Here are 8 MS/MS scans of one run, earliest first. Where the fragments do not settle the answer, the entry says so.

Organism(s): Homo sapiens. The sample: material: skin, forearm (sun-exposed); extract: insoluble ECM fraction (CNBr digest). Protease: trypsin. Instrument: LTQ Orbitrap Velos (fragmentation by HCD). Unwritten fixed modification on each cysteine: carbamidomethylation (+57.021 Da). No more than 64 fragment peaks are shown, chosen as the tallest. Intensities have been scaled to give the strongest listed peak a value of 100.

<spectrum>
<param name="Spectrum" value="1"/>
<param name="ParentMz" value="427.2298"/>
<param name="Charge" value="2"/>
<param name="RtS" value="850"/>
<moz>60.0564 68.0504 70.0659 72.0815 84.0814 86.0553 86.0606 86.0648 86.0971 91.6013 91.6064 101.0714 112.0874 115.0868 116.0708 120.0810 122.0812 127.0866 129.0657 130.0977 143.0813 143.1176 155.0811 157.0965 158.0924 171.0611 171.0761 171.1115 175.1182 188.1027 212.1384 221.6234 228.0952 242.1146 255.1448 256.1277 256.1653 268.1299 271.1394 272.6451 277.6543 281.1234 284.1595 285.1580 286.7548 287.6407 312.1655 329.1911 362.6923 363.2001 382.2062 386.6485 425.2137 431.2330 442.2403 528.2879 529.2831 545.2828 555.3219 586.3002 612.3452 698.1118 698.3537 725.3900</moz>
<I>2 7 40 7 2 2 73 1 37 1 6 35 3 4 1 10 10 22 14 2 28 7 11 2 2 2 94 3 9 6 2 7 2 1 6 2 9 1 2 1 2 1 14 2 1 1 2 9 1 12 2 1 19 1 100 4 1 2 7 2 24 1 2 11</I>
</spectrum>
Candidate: GSPGLP[Oxidation]GPR, medium, 75%
Marked peaks: immonium P 70.0659, immonium L/I 86.0971, immonium R-NH3 112.0874, y1-NH3 158.0924, y1 175.1182, y4++ 221.6234, b3 242.1146, y2-NH3 255.1448, int(P[Oxidation]GP) 268.1299, b4-H2O 281.1234, int(GLP[Oxidation]) 284.1595, y3-NH3 312.1655, y3 329.1911, y4-NH3 425.2137, y4 442.2403, y5 555.3219, y6 612.3452

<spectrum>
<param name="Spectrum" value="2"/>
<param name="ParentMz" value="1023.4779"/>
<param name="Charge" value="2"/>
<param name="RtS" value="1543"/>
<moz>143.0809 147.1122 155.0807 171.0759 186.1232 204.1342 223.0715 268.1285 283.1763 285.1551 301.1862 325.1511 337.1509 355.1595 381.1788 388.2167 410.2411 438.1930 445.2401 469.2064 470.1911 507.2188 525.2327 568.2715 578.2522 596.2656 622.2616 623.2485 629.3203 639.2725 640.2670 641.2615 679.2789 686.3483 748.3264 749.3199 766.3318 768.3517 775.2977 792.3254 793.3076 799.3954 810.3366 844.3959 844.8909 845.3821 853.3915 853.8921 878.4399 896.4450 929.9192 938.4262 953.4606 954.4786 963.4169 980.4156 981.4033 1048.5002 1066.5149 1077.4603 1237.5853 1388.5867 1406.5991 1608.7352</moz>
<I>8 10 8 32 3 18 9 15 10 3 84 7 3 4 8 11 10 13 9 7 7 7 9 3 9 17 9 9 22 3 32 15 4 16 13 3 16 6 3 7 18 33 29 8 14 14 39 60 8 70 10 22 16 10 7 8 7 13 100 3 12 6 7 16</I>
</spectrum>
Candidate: GLP[Oxidation]GPP[Oxidation]GSNGNP[Oxidation]GPP[Oxidation]GPSGSPGK, medium, 70%
Marked peaks: int(P[Oxidation]G-CO) 143.0809, y1 147.1122, int(GP) 155.0807, int(P[Oxidation]G) 171.0759, y2-H2O 186.1232, y2 204.1342, int(P[Oxidation]GP) 268.1285, y3-H2O 283.1763, y3 301.1862, int(GPP[Oxidation]G) 325.1511, int(PP[Oxidation]GS) 355.1595, int(P[Oxidation]GPP[Oxidation]) 381.1788, y4 388.2167, y5 445.2401, int(PP[Oxidation]GSN) 469.2064, int(P[Oxidation]GPP[Oxidation]GS) 525.2327, y7 629.3203, y8 686.3483, y9 799.3954, y19-H2O++ 844.3959, y19-NH3++ 844.8909, y19++ 853.3915, y19++ iso1 853.8921, y10-H2O 878.4399, y10 896.4450, y21-NH3++ 929.9192, y21++ 938.4262, y11 953.4606, b11-NH3 963.4169, y12-H2O 1048.5002, y12 1066.5149, y14 1237.5853, y18 1608.7352

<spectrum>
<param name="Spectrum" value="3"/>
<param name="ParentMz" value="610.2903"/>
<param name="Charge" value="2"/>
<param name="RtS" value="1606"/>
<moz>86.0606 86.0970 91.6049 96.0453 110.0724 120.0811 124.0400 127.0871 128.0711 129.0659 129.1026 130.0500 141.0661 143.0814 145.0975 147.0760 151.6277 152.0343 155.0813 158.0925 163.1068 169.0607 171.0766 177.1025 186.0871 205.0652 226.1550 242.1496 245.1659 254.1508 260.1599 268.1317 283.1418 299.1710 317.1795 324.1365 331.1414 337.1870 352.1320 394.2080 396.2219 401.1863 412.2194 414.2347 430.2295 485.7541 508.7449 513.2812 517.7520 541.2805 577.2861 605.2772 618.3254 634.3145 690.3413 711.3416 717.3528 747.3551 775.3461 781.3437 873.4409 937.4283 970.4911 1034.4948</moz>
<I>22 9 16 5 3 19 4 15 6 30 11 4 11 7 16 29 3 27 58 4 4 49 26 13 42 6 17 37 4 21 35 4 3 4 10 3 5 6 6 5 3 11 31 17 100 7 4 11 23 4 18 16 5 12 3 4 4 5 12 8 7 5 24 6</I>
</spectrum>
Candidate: GQPGVM[Oxidation]GFP[Oxidation]GP[Oxidation]K, medium, 65%; GQP[Oxidation]GVMGFP[Oxidation]GP[Oxidation]K, very low, 5%
Too few site-determining ions to place the modification firmly.
Marked peaks (first sequence): immonium F 120.0811, y1-H2O 129.1026, a2 158.0925, b2-NH3 169.0607, b2 186.0871, y2-H2O 242.1496, int(PGV) 254.1508, y2 260.1599, b3 283.1418, y3-H2O 299.1710, y3 317.1795, int(M[Oxidation]GF) 352.1320, int(PGVM[Oxidation]) 401.1863, y4-H2O 412.2194, y4 430.2295, y10-CH4SO++ 485.7541, y10++ 517.7520, int(PGVM[Oxidation]GF) 605.2772, y6 634.3145, y7-CH4SO 717.3528, y7 781.3437, y9-CH4SO 873.4409, y9 937.4283, y10-CH4SO 970.4911, y10 1034.4948

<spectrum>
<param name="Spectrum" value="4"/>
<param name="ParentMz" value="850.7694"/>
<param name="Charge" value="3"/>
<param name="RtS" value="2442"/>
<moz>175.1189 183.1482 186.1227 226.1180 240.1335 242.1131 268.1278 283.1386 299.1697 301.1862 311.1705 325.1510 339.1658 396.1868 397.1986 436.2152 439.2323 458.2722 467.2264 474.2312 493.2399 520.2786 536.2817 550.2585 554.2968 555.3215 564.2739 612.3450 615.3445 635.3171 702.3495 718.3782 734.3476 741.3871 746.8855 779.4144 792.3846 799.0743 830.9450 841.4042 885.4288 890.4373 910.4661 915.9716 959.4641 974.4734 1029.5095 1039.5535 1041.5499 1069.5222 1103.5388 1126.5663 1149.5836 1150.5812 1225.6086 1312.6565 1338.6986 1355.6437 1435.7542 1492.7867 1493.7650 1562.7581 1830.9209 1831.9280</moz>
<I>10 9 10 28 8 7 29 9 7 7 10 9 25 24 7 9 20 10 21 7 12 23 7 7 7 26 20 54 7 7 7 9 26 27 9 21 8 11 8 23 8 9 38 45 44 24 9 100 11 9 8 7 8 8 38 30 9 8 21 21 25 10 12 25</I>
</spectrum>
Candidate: VGPP[Oxidation]GPAGAP[Oxidation]GPAGPLGEP[Oxidation]GKEGPP[Oxidation]GLR, very low, 35%
Marked peaks: y1 175.1189, int(GK) 186.1227, int(GPA) 226.1180, int(GAP[Oxidation]) 242.1131, int(GPP[Oxidation]) 268.1278, int(GPAG) 283.1386, int(P[Oxidation]GK) 299.1697, int(GPP[Oxidation]G) 325.1510, int(P[Oxidation]GPA) 339.1658, int(P[Oxidation]GPAG) 396.1868, int(PP[Oxidation]GPA) 436.2152, y4 458.2722, int(P[Oxidation]GPAGA) 467.2264, int(PP[Oxidation]GPAG) 493.2399, y10++ 520.2786, y5 555.3215, y6 612.3450, b9-H2O 702.3495, y14++ 718.3782, y7 741.3871, y15++ 746.8855, y17++ 830.9450, b11 890.4373, y19++ 915.9716, y10 1039.5535, b25++ 1103.5388, y11-H2O 1150.5812, y12 1225.6086, y13 1338.6986, y14 1435.7542, y15 1492.7867, y19 1830.9209, y19 iso1 1831.9280

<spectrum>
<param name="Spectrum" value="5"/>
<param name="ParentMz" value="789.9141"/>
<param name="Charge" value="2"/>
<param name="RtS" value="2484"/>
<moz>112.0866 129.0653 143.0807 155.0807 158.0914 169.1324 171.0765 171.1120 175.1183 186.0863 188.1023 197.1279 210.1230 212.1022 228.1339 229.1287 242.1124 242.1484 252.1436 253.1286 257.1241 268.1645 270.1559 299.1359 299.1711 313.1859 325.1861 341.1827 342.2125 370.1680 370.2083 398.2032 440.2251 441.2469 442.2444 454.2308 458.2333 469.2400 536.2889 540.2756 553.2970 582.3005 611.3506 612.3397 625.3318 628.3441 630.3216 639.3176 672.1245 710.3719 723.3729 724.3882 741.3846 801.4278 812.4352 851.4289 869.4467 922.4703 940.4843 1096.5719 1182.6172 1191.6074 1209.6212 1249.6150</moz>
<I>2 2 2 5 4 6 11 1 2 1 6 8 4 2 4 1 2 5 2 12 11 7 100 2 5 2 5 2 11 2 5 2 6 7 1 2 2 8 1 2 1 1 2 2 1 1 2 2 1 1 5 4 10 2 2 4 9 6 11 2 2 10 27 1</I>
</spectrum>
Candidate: GAAGLP[Oxidation]GVAGAP[Oxidation]GLP[Oxidation]GP[Oxidation]R, medium, 75%
Marked peaks: immonium R-NH3 112.0866, b2 129.0653, y1-NH3 158.0914, y1 175.1183, int(GVA) 228.1339, a4 229.1287, int(GAP[Oxidation]) 242.1124, int(AGL) 242.1484, b4 257.1241, y2-H2O 270.1559, int(GAP[Oxidation]G) 299.1359, int(VAGA) 299.1711, int(AAGL) 313.1859, int(GLP[Oxidation]G) 341.1827, a5 342.2125, b5 370.2083, int(P[Oxidation]GVAG) 398.2032, y4-H2O 440.2251, int(P[Oxidation]GLP[Oxidation]G) 454.2308, y4 458.2333, int(P[Oxidation]GVAGA) 469.2400, b7 540.2756, y6 628.3441, y7 741.3846, y9 869.4467, y10 940.4843, y12 1096.5719, y13 1209.6212

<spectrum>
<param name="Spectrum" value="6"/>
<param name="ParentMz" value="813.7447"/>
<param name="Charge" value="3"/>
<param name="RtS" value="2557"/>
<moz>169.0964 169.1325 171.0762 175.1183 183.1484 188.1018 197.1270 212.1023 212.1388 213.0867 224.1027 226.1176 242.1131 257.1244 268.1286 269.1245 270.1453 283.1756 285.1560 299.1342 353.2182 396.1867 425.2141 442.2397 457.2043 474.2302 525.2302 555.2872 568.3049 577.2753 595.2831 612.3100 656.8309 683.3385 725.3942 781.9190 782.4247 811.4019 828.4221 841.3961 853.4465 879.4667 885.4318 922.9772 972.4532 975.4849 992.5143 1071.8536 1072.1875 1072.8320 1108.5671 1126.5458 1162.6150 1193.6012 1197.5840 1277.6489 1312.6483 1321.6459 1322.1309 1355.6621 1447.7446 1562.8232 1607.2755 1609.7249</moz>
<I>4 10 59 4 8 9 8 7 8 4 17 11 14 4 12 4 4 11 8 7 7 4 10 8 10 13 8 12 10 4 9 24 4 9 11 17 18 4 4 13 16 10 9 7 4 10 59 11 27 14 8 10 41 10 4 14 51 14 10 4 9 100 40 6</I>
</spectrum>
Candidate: GLPGAVGEPGAKGAMGPAGPDGHQGPR via the M+1 peak, very low, 35%
Marked peaks: y1 175.1183, y5-NH3 577.2753, b20-NH3++ 828.4221, b21-H2O++ 885.4318, y21++ 972.4532, b14 1162.6150, b17 1447.7446

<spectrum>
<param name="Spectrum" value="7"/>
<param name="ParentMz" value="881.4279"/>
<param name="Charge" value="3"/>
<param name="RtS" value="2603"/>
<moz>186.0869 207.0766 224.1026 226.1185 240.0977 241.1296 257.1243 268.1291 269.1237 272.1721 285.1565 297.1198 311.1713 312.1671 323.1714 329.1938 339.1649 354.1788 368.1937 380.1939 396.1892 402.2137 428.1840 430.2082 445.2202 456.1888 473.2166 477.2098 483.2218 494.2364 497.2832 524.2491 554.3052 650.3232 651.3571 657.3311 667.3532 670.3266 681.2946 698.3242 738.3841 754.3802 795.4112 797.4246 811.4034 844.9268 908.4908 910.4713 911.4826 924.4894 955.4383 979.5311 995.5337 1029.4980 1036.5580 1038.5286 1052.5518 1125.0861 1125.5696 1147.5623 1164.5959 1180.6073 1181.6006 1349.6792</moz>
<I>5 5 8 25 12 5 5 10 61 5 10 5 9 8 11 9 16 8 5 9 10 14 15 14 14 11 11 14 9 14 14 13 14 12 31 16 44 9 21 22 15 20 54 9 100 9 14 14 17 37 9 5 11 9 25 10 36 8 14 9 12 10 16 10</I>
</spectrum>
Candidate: GFPGNPGAP[Oxidation]GSPGPAGQQGAIGSP[Oxidation]GPAGPR, low, 60%; GFPGNPGAPGSP[Oxidation]GPAGQQGAIGSP[Oxidation]GPAGPR, very low, 15%
Too few site-determining ions to place the modification firmly.
Marked peaks (first sequence): int(PGA) 226.1185, int(AGQ) 257.1243, int(P[Oxidation]GP) 268.1291, int(PGN) 269.1237, y2 272.1721, y3-NH3 312.1671, int(PGPA) 323.1714, y3 329.1938, int(PGAP[Oxidation]) 339.1649, int(PAGQ) 354.1788, int(PGPAG) 380.1939, int(PGAP[Oxidation]G) 396.1892, a5 445.2202, b5-NH3 456.1888, b5 473.2166, int(PGAP[Oxidation]GS) 483.2218, int(PGNPGA) 494.2364, y5 497.2832, y6 554.3052, y7-NH3 650.3232, y7 667.3532, a8 670.3266, b8-NH3 681.2946, b8 698.3242, y8 754.3802, y9 811.4034, y10 924.4894, b11 955.4383, y11 995.5337, y12 1052.5518, y13 1180.6073

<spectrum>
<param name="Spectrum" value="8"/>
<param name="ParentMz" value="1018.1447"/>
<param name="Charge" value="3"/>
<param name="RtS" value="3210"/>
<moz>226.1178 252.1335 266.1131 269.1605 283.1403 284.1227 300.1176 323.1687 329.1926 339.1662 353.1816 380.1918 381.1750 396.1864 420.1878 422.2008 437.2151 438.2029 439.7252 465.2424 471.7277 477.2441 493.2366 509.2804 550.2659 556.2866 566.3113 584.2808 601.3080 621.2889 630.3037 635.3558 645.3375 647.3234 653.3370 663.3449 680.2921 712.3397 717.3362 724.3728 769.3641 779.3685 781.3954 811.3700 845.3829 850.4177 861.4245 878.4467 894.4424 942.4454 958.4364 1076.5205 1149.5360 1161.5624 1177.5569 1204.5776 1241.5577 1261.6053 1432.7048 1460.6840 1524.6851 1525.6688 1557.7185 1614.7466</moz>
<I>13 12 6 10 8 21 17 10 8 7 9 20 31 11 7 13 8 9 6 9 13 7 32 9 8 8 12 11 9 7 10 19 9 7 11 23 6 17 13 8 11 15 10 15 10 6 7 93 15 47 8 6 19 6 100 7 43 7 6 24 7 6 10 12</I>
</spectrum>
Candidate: GLP[Oxidation]GPPGAPGPQGFQGPPGEP[Oxidation]GEPGASGPM[Oxidation]GPR, very low, 25%; GLPGPP[Oxidation]GAPGPQGFQGPPGEP[Oxidation]GEPGASGPM[Oxidation]GPR, very low, 10%
Too few site-determining ions to place the modification firmly.
Marked peaks (first sequence): int(PGA) 226.1178, int(GPP) 252.1335, int(PGE-H2O) 266.1131, int(GPQ) 283.1403, int(PGE) 284.1227, int(GEP[Oxidation]) 300.1176, b4-H2O 323.1687, y3 329.1926, int(PGPQ) 380.1918, int(PPGE) 381.1750, int(P[Oxidation]GPPG) 422.2008, int(PGPQG) 437.2151, y10-CH4SO++ 439.7252, y10++ 471.7277, int(PPGAPG) 477.2441, y5-CH4SO 509.2804, int(PGPQGF) 584.2808, y13++ 621.2889, y6 630.3037, a8 635.3558, b8-H2O 645.3375, y7-CH4SO 653.3370, b8 663.3449, y7 717.3362, y8-CH4SO 724.3728, y17-CH4SO++ 779.3685, y9-CH4SO 781.3954, y17++ 811.3700, y9 845.3829, y10-CH4SO 878.4467, y10 942.4454, y13-CH4SO 1177.5569, y13 1241.5577, y16-CH4SO 1460.6840, y16 1524.6851, y18-CH4SO 1614.7466